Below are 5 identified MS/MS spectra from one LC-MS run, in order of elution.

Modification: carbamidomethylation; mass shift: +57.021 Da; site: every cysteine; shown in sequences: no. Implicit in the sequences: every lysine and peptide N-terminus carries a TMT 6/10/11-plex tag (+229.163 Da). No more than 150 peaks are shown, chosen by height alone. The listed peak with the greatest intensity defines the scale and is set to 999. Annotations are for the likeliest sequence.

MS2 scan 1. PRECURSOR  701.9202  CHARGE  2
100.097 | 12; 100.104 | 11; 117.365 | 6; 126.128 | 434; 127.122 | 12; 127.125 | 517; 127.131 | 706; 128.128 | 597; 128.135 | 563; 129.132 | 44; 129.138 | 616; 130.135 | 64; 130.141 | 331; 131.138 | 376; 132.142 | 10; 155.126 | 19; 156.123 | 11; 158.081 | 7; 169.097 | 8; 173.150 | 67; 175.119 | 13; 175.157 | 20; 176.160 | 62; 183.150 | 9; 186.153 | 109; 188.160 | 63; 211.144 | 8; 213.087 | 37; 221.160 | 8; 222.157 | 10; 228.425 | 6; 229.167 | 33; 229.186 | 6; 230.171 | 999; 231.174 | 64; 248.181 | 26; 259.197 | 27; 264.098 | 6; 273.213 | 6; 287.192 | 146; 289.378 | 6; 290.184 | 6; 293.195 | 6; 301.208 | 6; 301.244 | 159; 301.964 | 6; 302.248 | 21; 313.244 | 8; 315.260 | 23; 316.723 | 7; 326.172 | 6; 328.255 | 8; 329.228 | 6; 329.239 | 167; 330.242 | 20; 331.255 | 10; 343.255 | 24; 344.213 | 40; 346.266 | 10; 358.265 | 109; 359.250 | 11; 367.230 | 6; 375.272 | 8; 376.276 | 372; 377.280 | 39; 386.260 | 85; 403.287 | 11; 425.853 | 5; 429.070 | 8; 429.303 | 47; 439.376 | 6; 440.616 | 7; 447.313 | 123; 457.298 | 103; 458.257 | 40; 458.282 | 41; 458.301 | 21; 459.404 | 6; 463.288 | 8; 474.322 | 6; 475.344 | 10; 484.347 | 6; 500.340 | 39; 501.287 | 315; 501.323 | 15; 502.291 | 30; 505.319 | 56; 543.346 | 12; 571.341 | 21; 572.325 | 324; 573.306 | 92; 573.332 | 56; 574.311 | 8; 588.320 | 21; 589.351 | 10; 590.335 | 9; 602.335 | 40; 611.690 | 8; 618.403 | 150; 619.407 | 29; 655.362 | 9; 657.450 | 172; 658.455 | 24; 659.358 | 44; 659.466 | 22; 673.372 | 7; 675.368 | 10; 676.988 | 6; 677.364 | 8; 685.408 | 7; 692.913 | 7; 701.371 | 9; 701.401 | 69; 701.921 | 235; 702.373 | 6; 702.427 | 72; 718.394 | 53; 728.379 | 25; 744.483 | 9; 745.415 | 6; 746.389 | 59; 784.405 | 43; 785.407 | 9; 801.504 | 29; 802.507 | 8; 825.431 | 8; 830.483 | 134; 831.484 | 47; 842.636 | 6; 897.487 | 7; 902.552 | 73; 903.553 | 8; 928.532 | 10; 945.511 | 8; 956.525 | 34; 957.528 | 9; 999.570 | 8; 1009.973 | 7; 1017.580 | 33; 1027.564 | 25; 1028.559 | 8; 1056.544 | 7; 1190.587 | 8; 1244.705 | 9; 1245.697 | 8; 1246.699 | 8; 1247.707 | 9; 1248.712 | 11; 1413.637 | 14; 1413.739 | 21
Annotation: 376.28 y1 | 447.31 y2 | 657.45 y4 | 744.48 y5 | 801.50 y6 | 902.55 y7 | 1017.58 y8 | 287.19 b1 | 386.26 b2 | 501.29 b3 | 602.34 b4 | 659.36 b5 | 746.39 b6 | 956.53 b8 | 1027.56 b9 | 359.25 y1-NH3 | 429.30 y2-H2O | 999.57 y8-H2O | 728.38 b6-H2O | 825.43 b7-H2O | 259.20 a1 | 358.27 a2 | 718.39 a6 | 928.53 a8 | 692.91 precursor-H2O 2+ | 701.92 precursor 2+ | 230.17 whole tag | 126.13 reporter | 127.12 reporter | 127.13 reporter | 127.13 reporter | 128.13 reporter | 128.14 reporter | 129.13 reporter | 129.14 reporter | 130.14 reporter | 130.14 reporter | 131.14 reporter | 132.14 reporter M+1 | 231.17 whole tag M+1 | 377.28 y1 M+1 | 502.29 b3 M+1 | 658.46 y4 M+1 | 702.43 precursor 2+ M+1 | 802.51 y6 M+1 | 903.55 y7 M+1 | 957.53 b8 M+1 | 1028.56 b9 M+1
Possible peptides:
1) GVDTGSPLAK [secure]
Likely interfering peptide: VQDPDLEK/2 at m/z 701.40, with 457.30 b2 | 505.32 y2 | 572.33 b3 | 618.40 y3 | 784.41 b5 | 830.48 y5 | 897.49 b6 | 945.51 y6

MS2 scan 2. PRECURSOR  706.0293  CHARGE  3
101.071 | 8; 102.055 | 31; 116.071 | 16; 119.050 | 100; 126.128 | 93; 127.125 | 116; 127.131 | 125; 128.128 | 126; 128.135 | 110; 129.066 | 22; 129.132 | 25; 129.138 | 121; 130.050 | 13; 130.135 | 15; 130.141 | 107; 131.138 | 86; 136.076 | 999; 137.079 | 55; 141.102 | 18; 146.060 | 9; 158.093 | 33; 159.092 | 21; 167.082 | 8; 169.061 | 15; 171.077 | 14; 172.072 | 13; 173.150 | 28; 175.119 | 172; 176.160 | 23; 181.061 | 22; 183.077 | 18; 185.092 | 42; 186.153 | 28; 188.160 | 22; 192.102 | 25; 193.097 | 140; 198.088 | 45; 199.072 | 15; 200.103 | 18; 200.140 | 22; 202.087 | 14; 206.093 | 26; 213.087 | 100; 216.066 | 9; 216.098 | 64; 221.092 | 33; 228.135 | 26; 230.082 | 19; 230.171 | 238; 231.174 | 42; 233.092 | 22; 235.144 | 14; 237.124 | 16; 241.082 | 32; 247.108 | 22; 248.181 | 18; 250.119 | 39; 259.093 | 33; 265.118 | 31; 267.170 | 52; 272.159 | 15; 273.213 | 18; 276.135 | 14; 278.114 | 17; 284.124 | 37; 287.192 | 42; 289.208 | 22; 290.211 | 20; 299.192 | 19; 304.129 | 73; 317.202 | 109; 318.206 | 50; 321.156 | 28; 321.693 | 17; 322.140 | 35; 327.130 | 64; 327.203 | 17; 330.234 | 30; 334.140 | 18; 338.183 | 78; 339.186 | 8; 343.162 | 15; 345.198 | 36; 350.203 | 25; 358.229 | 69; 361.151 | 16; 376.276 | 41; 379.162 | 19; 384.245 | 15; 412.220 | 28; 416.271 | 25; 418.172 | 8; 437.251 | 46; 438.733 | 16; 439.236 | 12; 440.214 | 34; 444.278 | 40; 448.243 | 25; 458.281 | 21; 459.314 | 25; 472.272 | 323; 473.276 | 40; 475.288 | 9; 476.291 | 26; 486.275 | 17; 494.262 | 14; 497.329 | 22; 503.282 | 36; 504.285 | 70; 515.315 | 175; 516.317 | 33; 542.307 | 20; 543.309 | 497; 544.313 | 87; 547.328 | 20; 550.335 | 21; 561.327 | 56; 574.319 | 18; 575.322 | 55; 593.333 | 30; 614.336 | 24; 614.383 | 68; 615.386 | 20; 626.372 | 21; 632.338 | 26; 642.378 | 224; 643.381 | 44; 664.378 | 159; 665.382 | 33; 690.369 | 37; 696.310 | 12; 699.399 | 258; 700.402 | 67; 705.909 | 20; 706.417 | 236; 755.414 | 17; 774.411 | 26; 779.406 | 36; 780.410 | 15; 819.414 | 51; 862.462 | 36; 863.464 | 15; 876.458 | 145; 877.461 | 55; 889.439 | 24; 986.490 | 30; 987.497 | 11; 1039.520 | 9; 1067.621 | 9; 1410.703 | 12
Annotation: 175.12 y1 | 338.18 y2 | 437.25 y3 | 550.34 y4 | 664.38 y5 | 779.41 y6 | 876.46 y7 | 438.73 y7 2+ | 1039.52 y8 | 287.19 b1 | 358.23 b2 | 472.27 b3 | 543.31 b4 | 642.38 b5 | 699.40 b6 | 862.46 b7 | 158.09 y1-NH3 | 321.16 y2-NH3 | 330.23 a2 | 444.28 a3 | 515.32 a4 | 614.38 a5 | 185.09 int. PD-CO | 193.10 int. GY-CO | 198.09 int. TN-H2O | 200.14 int. NL-CO | 213.09 int. PD | 216.10 int. TN | 221.09 int. GY | 228.14 int. NL | 237.12 int. YT-CO | 247.11 int. YT-H2O | 250.12 int. NY-CO | 265.12 int. YT | 278.11 int. NY | 304.13 int. GYT-H2O | 322.14 int. GYT | 327.13 int. PDN | 327.20 int. NLV | 343.16 int. DNL | 361.15 int. YTN-H2O | 379.16 int. YTN | 440.21 int. PDNL | 136.08 Imm-Y | 230.17 whole tag | 126.13 reporter | 127.13 reporter | 127.13 reporter | 128.13 reporter | 128.14 reporter | 129.13 reporter | 129.14 reporter | 130.14 reporter | 130.14 reporter | 131.14 reporter | 137.08 Imm-Y M+1 | 231.17 whole tag M+1 | 339.19 y2 M+1 | 439.24 y7 2+ M+1 | 473.28 b3 M+1 | 516.32 a4 M+1 | 544.31 b4 M+1 | 615.39 a5 M+1 | 643.38 b5 M+1 | 665.38 y5 M+1 | 700.40 b6 M+1 | 780.41 y6 M+1 | 863.46 b7 M+1 | 877.46 y7 M+1
Possible peptides:
1) GANAVGYTNYPDNLVYR [secure]

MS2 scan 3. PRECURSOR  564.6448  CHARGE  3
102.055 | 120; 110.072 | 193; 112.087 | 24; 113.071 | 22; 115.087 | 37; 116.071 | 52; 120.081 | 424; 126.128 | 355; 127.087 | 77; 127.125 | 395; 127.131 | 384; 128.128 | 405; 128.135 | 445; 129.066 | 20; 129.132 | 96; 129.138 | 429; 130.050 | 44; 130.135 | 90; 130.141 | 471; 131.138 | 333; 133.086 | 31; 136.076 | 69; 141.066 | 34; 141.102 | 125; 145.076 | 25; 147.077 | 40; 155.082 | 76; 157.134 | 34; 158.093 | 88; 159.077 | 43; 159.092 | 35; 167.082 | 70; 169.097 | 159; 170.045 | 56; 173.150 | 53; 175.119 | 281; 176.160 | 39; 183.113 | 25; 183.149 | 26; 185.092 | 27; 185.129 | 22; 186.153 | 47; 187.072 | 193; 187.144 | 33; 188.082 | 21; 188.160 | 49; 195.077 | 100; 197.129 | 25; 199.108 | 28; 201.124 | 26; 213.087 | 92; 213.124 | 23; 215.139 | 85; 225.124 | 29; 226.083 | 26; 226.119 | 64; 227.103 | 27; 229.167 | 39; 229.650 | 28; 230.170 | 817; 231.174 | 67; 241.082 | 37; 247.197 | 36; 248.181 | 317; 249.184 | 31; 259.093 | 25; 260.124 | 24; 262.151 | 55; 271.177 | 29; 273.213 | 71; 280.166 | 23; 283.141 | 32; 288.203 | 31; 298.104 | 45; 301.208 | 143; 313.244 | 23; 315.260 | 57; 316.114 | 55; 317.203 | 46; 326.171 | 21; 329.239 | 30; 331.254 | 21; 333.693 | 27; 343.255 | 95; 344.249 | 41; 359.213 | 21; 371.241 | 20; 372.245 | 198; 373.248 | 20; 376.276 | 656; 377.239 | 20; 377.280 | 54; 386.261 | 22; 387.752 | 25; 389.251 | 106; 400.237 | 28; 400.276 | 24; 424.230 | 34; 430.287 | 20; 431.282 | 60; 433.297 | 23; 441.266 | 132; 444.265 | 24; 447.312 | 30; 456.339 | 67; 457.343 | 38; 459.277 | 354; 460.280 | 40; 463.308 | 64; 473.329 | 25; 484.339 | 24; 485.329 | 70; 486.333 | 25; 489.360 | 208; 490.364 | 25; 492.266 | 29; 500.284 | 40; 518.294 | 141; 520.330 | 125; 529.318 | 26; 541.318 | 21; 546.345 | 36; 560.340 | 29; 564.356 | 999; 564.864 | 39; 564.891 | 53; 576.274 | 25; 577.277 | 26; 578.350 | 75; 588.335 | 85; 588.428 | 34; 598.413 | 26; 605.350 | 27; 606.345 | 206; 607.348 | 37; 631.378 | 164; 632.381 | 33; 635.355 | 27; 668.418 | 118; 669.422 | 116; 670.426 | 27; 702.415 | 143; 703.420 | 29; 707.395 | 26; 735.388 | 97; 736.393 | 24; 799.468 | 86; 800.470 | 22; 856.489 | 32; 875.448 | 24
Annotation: 175.12 y1 | 288.20 y2 | 389.25 y3 | 518.29 y4 | 631.38 y5 | 702.42 y6 | 799.47 y7 | 400.24 y7 2+ | 856.49 y8 | 301.21 b1 | 372.25 b2 | 459.28 b3 | 606.35 b4 | 735.39 b5 | 158.09 y1-NH3 | 271.18 y2-NH3 | 371.24 y3-H2O | 500.28 y4-H2O | 441.27 b3-H2O | 588.34 b4-H2O | 875.45 b7-H2O | 273.21 a1 | 344.25 a2 | 431.28 a3 | 578.35 a4 | 707.40 a5 | 226.12 int. GPA | 102.06 Imm-E | 112.09 Imm-R-NH3 | 120.08 Imm-F | 230.17 whole tag | 126.13 reporter | 127.13 reporter | 127.13 reporter | 128.13 reporter | 128.14 reporter | 129.13 reporter | 129.14 reporter | 130.14 reporter | 130.14 reporter | 131.14 reporter | 231.17 whole tag M+1 | 373.25 b2 M+1 | 460.28 b3 M+1 | 607.35 b4 M+1 | 632.38 y5 M+1 | 703.42 y6 M+1 | 736.39 b5 M+1 | 800.47 y7 M+1
Possible peptides:
1) AASFETGPAIETLR [secure]

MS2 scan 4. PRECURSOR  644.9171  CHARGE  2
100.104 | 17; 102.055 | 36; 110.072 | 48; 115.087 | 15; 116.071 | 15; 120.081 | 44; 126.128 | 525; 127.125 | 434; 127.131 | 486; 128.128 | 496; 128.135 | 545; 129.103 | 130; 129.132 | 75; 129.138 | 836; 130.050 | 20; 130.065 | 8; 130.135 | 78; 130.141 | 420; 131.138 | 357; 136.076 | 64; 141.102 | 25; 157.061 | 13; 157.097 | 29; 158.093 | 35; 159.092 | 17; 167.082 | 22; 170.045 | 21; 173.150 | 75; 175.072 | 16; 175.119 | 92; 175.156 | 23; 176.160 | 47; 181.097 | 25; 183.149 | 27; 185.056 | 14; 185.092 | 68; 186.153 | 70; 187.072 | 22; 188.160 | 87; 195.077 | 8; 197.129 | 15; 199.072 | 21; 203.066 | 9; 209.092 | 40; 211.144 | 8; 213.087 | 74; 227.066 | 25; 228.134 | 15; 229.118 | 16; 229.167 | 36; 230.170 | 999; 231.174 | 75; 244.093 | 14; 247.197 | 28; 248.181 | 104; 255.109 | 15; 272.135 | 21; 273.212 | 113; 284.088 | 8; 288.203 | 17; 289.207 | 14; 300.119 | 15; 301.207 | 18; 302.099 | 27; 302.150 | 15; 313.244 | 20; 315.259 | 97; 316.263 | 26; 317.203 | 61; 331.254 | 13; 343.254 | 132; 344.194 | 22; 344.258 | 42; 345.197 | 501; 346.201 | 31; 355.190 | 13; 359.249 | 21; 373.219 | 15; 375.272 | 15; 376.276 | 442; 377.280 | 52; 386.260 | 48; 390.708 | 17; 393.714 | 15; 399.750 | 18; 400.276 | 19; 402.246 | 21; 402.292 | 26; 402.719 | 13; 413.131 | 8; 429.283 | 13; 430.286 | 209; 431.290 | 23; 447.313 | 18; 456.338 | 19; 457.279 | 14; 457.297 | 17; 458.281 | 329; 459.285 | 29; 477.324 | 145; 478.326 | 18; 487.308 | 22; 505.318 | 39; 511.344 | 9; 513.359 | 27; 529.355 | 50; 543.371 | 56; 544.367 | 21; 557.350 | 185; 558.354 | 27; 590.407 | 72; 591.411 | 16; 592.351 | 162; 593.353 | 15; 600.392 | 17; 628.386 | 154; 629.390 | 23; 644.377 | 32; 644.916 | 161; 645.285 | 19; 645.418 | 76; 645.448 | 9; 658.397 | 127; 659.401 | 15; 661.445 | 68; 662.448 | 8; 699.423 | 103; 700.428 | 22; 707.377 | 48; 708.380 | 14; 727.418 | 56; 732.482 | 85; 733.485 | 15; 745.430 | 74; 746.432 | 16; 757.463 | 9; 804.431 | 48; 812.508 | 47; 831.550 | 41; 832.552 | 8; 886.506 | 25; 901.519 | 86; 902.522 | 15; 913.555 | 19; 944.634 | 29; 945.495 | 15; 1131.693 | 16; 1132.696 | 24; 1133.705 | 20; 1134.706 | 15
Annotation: 376.28 y1 | 477.32 y2 | 590.41 y3 | 661.45 y4 | 732.48 y5 | 831.55 y6 | 944.63 y7 | 345.20 b1 | 458.28 b2 | 557.35 b3 | 628.39 b4 | 699.42 b5 | 812.51 b6 | 913.56 b7 | 359.25 y1-NH3 | 317.20 a1 | 430.29 a2 | 529.36 a3 | 600.39 a4 | 644.92 precursor 2+ | 230.17 whole tag | 126.13 reporter | 127.13 reporter | 127.13 reporter | 128.13 reporter | 128.14 reporter | 129.13 reporter | 129.14 reporter | 130.14 reporter | 130.14 reporter | 131.14 reporter | 231.17 whole tag M+1 | 346.20 b1 M+1 | 377.28 y1 M+1 | 431.29 a2 M+1 | 459.29 b2 M+1 | 478.33 y2 M+1 | 558.35 b3 M+1 | 591.41 y3 M+1 | 629.39 b4 M+1 | 645.42 precursor 2+ M+1 | 662.45 y4 M+1 | 700.43 b5 M+1 | 733.49 y5 M+1 | 832.55 y6 M+1
Possible peptides:
1) DLVAALTK [secure]

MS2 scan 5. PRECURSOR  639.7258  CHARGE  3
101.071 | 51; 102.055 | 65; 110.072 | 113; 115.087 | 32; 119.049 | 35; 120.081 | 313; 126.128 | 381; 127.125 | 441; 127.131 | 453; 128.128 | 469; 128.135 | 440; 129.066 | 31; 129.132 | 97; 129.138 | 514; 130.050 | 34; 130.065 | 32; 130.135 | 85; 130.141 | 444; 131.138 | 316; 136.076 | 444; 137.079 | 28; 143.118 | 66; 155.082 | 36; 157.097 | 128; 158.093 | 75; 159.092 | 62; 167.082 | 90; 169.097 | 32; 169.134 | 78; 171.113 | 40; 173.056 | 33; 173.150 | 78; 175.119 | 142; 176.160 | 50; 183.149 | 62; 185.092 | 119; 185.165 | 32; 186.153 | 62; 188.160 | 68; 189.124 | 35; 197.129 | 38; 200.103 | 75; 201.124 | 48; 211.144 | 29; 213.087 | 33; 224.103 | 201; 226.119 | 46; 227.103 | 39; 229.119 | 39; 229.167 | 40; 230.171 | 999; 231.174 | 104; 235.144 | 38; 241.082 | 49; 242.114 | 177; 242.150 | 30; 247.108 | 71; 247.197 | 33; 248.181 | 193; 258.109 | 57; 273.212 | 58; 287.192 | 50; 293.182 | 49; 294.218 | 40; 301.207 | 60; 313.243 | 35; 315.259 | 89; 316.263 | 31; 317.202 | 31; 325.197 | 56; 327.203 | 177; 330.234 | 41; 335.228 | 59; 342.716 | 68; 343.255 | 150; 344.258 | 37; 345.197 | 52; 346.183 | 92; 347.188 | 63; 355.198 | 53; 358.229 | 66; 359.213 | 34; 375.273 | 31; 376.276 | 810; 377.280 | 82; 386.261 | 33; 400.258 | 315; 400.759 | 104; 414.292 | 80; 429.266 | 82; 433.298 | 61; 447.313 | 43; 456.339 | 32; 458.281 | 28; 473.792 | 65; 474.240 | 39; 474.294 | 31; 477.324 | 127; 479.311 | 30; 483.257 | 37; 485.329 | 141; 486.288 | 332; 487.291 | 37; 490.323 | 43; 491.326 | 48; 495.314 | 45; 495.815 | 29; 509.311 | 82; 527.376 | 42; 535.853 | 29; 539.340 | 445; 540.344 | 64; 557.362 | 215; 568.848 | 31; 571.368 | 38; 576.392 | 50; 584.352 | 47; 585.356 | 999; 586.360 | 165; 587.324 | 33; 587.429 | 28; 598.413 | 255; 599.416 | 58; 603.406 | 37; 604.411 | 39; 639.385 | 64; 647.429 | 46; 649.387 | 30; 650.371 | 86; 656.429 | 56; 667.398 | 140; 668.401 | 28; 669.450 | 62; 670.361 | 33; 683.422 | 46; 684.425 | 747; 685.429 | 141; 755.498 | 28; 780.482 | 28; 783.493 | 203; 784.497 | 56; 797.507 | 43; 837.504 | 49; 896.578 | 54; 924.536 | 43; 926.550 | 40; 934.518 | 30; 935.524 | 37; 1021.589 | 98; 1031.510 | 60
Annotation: 376.28 y1 | 539.34 y2 | 667.40 y3 | 780.48 y4 | 837.50 y5 | 924.54 y6 | 1021.59 y7 | 287.19 b1 | 358.23 b2 | 429.27 b3 | 486.29 b4 | 585.36 b5 | 684.43 b6 | 783.49 b7 | 896.58 b8 | 649.39 y3-H2O | 650.37 y3-NH3 | 330.23 a2 | 557.36 a5 | 656.43 a6 | 755.50 a7 | 200.10 int. AAG | 224.10 int. PSG-H2O | 242.11 int. PSG | 327.20 int. AGVV | 355.20 int. LPSG | 483.26 int. PSGLQ | 101.07 Imm-Q | 136.08 Imm-Y | 230.17 whole tag | 126.13 reporter | 127.13 reporter | 127.13 reporter | 128.13 reporter | 128.14 reporter | 129.13 reporter | 129.14 reporter | 130.14 reporter | 130.14 reporter | 131.14 reporter | 137.08 Imm-Y M+1 | 231.17 whole tag M+1 | 377.28 y1 M+1 | 487.29 b4 M+1 | 540.34 y2 M+1 | 586.36 b5 M+1 | 668.40 y3 M+1 | 685.43 b6 M+1 | 784.50 b7 M+1
Possible peptides:
1) GAAGVVVLPSGLQYK [secure]

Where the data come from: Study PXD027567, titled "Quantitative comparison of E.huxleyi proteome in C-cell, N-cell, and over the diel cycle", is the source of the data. Source organism: Emiliania huxleyi. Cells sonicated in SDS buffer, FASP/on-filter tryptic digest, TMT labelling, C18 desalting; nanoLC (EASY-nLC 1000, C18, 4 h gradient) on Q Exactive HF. Digestion protease: trypsin. MS/MS on Q Exactive HF, fragmentation by HCD.